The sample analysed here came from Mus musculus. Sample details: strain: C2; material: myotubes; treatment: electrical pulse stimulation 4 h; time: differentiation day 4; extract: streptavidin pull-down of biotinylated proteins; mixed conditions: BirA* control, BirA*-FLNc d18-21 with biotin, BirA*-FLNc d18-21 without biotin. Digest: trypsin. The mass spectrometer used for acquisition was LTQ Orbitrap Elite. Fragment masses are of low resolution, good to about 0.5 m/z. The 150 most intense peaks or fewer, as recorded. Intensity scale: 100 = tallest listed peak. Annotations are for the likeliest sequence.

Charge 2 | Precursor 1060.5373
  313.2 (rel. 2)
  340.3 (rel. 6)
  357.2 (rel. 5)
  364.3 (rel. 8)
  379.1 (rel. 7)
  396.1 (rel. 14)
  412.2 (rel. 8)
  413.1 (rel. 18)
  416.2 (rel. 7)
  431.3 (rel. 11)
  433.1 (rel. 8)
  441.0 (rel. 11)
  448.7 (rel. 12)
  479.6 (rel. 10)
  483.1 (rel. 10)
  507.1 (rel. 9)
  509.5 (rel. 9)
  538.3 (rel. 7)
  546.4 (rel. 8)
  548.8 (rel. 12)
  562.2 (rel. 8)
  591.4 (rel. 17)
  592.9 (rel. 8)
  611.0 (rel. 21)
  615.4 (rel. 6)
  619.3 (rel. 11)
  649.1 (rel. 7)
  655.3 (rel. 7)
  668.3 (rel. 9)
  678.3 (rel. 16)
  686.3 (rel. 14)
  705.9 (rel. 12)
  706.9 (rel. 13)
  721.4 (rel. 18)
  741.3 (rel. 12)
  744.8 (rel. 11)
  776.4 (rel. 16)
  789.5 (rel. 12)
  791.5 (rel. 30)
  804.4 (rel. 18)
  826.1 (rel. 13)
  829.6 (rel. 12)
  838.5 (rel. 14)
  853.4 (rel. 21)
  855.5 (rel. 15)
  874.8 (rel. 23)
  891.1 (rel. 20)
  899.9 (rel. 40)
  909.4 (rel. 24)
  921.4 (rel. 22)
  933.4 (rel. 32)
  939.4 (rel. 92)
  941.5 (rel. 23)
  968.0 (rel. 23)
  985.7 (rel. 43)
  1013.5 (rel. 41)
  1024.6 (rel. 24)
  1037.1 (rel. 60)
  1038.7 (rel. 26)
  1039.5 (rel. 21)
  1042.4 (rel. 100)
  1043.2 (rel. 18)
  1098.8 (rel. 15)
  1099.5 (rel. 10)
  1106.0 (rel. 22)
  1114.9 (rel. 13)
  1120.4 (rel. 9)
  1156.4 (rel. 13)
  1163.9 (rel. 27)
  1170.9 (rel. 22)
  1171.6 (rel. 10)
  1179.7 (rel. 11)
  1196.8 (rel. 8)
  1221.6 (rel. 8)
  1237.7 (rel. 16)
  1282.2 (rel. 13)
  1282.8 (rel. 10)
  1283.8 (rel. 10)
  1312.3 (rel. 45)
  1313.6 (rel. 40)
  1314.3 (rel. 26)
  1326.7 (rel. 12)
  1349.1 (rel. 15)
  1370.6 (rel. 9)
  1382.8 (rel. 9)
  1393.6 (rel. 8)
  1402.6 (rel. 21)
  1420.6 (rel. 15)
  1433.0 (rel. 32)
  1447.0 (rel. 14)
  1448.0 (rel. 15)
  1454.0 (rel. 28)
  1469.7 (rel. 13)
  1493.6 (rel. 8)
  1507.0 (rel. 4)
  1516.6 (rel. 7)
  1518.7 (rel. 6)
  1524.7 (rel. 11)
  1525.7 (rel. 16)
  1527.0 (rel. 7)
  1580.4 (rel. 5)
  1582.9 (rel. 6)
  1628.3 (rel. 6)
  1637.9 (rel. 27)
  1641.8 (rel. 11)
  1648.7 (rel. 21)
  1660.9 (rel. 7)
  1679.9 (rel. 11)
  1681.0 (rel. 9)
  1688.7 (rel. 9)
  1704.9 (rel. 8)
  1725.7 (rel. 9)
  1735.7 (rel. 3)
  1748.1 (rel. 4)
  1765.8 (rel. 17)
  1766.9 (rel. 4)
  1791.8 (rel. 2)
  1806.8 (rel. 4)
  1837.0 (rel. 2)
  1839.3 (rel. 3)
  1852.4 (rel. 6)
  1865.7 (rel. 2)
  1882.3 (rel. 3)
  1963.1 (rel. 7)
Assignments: 1196.8 = y11 | 1447.0 = y13 | 1582.9 = y14 | 1679.9 = y15 | 909.4 = y16^2 | 538.3 = b5 | 1039.5 = b9 | 1382.8 = b12 | 1454.0 = b13 | 1524.7 = b14 | 1637.9 = b15 | 1837.0 = b17 | 1179.7 = y11-17 | 1507.0 = b14-18 | 1748.1 = b16-18 | 1283.8 = b11 or y12 | 1448.0 = y13 13C | 1681.0 = y15 13C
Top hit: STDHPK[Label:13C(6)15N(2)]YSDMIVAAIQAEK[Label:13C(6)15N(2)]
Probability: 0.99
Molecular formula: C79[13C]12H146N20[15N]4O31S; Monoisotopic mass: 2119.0591 Da; Mass error: +0.5 ppm; Bonds covered: 11 of 18; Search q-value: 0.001